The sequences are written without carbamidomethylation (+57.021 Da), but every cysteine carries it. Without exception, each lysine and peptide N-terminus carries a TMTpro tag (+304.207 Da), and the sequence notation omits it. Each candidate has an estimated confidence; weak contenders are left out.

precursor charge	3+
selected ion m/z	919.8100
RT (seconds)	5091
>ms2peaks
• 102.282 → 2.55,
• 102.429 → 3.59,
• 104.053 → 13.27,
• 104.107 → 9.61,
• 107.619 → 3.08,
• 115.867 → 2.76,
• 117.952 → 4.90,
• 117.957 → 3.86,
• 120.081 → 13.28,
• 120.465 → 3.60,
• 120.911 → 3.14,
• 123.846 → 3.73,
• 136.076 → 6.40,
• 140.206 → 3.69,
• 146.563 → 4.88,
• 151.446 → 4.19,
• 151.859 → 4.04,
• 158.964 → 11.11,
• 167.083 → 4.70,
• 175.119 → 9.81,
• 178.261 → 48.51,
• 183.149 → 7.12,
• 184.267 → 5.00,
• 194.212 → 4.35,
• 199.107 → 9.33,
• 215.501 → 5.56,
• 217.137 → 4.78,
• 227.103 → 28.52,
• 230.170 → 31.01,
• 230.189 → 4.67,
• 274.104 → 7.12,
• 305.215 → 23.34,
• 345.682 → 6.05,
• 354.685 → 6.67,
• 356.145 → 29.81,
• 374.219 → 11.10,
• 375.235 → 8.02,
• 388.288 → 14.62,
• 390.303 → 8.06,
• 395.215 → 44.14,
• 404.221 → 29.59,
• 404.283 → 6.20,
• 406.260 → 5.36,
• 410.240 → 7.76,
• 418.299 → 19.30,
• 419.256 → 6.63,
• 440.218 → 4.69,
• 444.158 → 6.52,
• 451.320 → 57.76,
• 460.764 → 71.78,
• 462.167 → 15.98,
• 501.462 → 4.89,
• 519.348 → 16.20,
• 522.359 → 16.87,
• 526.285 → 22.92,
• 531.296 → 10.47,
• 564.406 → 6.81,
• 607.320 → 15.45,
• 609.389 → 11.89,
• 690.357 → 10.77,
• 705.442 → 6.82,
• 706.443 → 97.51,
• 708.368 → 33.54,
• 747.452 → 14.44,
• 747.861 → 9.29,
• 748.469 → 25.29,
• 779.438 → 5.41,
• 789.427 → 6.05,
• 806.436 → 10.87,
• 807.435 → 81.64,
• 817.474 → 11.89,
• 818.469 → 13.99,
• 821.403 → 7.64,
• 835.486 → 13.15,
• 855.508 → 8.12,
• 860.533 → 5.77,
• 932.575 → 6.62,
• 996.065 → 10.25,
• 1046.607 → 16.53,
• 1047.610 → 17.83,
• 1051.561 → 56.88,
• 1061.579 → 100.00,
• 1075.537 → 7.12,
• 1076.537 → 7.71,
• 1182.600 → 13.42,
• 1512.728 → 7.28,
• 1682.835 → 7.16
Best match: NGMTVLMMGSADALPEEPSAK - firm
Modifications: only the fixed ones; Molecular formula: C105[13C]14H199N25[15N]4O38S3; Error: +1.4 ppm; Matched intensity: 49%; Cleavages seen: 13 of 20; Taxon: Mus musculus; Neutral mass: 2756.408 Da; Order taken from the database: G2-M3, L6-M7, G9-D12, A13-L14, P15-E16
Assignments:
ion	m/z
Imm-M	104.053
int. PE-CO	199.107
int. PE	227.103
int. SAD	274.104
intact tag	305.215
int. PEE	356.145
b1	419.256
y1	451.320
y2	522.359
y7 2+	531.296
b3	607.320
y3	609.389
b4-H2O	690.357
y4	706.443
b4	708.368
a5	779.438
b5-H2O	789.427
b5	807.435
y5-H2O	817.474
y5	835.486
b7	1051.561
y7	1061.579
b8	1182.600
b12	1512.728

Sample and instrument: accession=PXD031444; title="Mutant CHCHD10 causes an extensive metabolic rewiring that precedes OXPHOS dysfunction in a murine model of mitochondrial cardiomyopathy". Biological source: Mus musculus. Sample conditions: material: heart. Proteins were cut into peptides with trypsin. The peptide ions were fragmented by HCD; the mass spectrometer was Orbitrap Fusion Lumos.